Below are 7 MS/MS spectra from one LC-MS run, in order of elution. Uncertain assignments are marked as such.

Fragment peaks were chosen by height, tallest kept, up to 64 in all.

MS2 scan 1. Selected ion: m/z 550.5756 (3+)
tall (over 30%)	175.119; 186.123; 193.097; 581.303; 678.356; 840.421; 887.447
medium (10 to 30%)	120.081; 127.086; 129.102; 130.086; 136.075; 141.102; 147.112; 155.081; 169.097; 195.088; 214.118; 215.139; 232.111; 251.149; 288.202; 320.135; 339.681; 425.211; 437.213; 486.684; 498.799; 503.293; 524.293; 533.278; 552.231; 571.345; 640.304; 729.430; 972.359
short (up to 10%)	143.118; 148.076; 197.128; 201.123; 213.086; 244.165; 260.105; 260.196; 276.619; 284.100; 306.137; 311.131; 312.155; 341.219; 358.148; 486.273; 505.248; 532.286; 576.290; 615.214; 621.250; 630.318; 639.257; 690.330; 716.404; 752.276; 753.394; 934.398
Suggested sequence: (cam)-YHGHSMSDPGVSYR
Certainty: 50%
Alternatives: YH(cam)GHSMSDPGVSYR, probability 15%; YHGH(cam)SMSDPGVSYR, probability 10%
The fragments leave the site open.
Fragment assignments for the leading candidate:
m/z 136.075: immonium Y
m/z 175.119: y1
m/z 193.097: a1
m/z 276.619: b4(2+)
m/z 311.131: b5-H2O(2+)
m/z 320.135: b5(2+)
m/z 339.681: y6(2+)
m/z 358.148: b2
m/z 425.211: y3
m/z 486.684: b8(2+)
m/z 552.231: b4
m/z 581.303: y5
m/z 621.250: b5-H2O
m/z 639.257: b5
m/z 678.356: y6
m/z 972.359: b8

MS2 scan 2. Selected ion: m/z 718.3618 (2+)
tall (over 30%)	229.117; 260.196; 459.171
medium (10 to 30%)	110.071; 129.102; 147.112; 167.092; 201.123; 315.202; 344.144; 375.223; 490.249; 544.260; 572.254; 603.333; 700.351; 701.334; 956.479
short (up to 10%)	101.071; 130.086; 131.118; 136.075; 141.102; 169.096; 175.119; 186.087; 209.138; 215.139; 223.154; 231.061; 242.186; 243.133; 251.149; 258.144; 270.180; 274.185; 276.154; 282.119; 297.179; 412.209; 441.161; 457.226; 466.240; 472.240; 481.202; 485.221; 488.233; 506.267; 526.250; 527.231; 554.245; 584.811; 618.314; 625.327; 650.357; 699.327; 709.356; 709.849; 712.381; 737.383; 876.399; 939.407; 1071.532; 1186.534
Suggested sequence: (cam)-HSAILASPNPDEK
Certainty: 40%
Alternatives: H(cam)SAILASPNPDEK, probability 30%
The fragments leave the site open.
Fragment assignments for the leading candidate:
m/z 110.071: immonium H
m/z 129.102: y1-H2O
m/z 130.086: y1-NH3
m/z 147.112: y1
m/z 167.092: a1
m/z 258.144: y2-H2O
m/z 276.154: y2
m/z 282.119: b2
m/z 466.240: b4
m/z 488.233: y4
m/z 650.357: b6
m/z 699.327: y6
m/z 709.356: precursor-H2O(2+)
m/z 709.849: precursor-NH3(2+)
m/z 737.383: b7

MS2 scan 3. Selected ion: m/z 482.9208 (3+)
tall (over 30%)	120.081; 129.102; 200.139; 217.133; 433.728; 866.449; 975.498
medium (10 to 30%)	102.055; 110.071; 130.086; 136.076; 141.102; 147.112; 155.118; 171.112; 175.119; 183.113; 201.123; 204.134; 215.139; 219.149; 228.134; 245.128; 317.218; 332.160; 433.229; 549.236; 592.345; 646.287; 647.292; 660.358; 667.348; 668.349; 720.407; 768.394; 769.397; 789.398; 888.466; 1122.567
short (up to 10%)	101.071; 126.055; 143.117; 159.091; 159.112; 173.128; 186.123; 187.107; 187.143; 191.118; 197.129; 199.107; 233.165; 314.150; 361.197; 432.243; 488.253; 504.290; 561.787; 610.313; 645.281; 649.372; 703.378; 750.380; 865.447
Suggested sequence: NLPFSVENK(cam)WR
Certainty: 75%
Alternatives: none
Fragment assignments:
m/z 102.055: immonium E
m/z 120.081: immonium F
m/z 159.091: immonium W
m/z 175.119: y1
m/z 200.139: a2
m/z 228.134: b2
m/z 314.150: int(PFS-H2O)
m/z 332.160: int(PFS)
m/z 361.197: y2
m/z 488.253: y7(2+)
m/z 561.787: y8(2+)
m/z 610.313: y9(2+)
m/z 660.358: y4
m/z 789.398: y5
m/z 888.466: y6
m/z 975.498: y7
m/z 1122.567: y8

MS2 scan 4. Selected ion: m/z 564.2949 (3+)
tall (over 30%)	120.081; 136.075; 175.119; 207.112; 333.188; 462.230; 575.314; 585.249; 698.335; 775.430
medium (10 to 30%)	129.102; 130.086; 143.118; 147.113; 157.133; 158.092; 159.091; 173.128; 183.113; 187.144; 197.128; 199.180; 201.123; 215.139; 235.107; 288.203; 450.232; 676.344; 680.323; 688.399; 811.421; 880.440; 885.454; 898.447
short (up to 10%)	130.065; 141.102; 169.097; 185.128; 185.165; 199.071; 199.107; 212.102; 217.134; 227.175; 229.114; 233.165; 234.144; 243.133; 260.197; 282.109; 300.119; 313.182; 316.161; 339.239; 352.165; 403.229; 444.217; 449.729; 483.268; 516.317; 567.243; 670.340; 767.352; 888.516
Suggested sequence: NTTLVEGANLC(cam)LDLR isolated at M+2
Certainty: 85%
Alternatives: none
Fragment assignments:
m/z 158.092: y1-NH3
m/z 175.119: y1
m/z 199.071: b2-NH3
m/z 288.203: y2
m/z 300.119: b3-NH3
m/z 403.229: y3
m/z 516.317: y4
m/z 676.344: y5
m/z 698.335: b7-NH3
m/z 885.454: y7-H2O

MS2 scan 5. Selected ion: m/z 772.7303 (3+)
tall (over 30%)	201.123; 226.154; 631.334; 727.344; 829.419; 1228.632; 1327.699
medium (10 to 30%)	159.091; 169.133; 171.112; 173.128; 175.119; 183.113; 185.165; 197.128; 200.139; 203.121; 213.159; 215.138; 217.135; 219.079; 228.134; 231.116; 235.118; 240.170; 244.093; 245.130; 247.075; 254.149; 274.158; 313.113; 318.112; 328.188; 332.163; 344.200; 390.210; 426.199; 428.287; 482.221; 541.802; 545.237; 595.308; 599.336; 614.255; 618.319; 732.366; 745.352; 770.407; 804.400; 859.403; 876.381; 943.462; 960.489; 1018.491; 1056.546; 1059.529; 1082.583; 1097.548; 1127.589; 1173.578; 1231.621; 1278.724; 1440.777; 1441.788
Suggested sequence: (cam)-LMNESLMLVTALNPHIGYDK
Certainty: 65%
Alternatives: none
Fragment assignments:
m/z 171.112: b1
m/z 274.158: a2
m/z 332.163: int(SLM)
m/z 344.200: int(MLV)
m/z 482.221: y4
m/z 545.237: b4
m/z 595.308: y5
m/z 614.255: b5-H2O
m/z 727.344: b6-H2O
m/z 732.366: y6
m/z 745.352: b6
m/z 829.419: y7
m/z 943.462: y8
m/z 1056.546: y9
m/z 1127.589: y10
m/z 1228.632: y11
m/z 1327.699: y12
m/z 1440.777: y13
m/z 1441.788: y13 isotope

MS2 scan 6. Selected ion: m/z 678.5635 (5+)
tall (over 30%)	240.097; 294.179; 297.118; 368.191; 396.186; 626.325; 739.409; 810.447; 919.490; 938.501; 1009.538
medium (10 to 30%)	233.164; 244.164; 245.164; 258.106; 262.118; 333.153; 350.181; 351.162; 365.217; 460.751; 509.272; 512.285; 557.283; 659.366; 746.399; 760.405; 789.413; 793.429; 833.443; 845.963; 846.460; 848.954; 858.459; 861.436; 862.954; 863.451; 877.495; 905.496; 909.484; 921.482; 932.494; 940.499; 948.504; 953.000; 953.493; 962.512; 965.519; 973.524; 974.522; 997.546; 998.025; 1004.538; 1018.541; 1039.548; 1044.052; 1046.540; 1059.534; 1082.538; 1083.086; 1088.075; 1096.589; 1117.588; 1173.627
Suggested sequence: EQGVLSFWRGNLANVIRYFPTQALNFAFK isolated at M+2
Certainty: 80%
Alternatives: EQGVLSFWRGNLAN(deam)VIRYFPTQALNFAFK isolated at M+1, probability 5%
Either deamidation, or the instrument picked a heavier isotope.
Fragment assignments for the leading candidate:
m/z 240.097: b2-H2O
m/z 258.106: b2
m/z 262.118: int(NF)
m/z 294.179: y2
m/z 297.118: b3-H2O
m/z 333.153: int(NFA)
m/z 365.217: y3
m/z 396.186: b4-H2O
m/z 509.272: b5-H2O
m/z 512.285: y4
m/z 626.325: y5
m/z 739.409: y6
m/z 810.447: y7
m/z 858.459: y14(2+)
m/z 921.482: y8-NH3
m/z 938.501: y8
m/z 962.512: b17-NH3(2+)
m/z 1039.548: y9

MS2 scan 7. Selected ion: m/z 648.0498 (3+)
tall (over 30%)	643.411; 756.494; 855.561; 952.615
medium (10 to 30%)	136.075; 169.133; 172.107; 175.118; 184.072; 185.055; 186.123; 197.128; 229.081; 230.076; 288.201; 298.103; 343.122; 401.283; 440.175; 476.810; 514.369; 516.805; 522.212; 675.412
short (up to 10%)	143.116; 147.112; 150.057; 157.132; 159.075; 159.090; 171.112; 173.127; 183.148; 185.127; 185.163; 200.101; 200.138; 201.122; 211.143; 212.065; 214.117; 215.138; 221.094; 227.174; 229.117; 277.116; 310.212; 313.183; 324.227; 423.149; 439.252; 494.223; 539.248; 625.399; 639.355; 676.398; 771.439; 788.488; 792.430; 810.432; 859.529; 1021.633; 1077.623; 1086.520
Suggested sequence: (cam)-AAPILFASAALALGSSLALK
Certainty: 30%
Alternatives: none
Fragment assignments:
m/z 147.112: y1
m/z 172.107: a2
m/z 200.101: b2
m/z 675.412: y7
m/z 788.488: y8
m/z 859.529: y9

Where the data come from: In terms of species, the sample is from Mus musculus. Sample details: genotype: wild type. Enzyme: trypsin. Fragment spectra were generated by HCD and measured on Q Exactive Plus.